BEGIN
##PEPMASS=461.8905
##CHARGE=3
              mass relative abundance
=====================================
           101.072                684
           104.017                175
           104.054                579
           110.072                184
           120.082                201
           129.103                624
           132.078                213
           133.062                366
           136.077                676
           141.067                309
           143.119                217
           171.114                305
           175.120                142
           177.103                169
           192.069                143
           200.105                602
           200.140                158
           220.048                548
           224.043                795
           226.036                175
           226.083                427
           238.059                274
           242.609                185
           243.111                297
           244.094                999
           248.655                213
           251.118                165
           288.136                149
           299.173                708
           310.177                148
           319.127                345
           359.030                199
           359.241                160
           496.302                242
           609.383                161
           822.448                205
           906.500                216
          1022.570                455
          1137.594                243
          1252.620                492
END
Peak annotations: {"immonium Y": 136.08, "y1-H2O": 129.10, "immonium M": 104.05, "y11": 1252.62, "y9": 1022.57, "y10": 1137.59, "y2": 310.18}
Call: MDDLRVDASAYK - probable
Chemical formula: C58H94N16O21S
Monoisotopic mass: 1382.6500 Da
Error: -0.2 ppm
Share of listed intensity explained: 24%
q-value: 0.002
Taxon: Bacillus subtilis
Neutral mass: 1382.650 Da
Stretches of unproven order: L4-A10, Y11-K12

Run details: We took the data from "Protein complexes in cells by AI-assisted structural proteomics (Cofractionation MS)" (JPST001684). The sample was taken from Bacillus subtilis subsp. subtilis str. 168. Experimental condition: strain: 168. The digesting enzyme was trypsin. Instrument for these spectra: Q Exactive.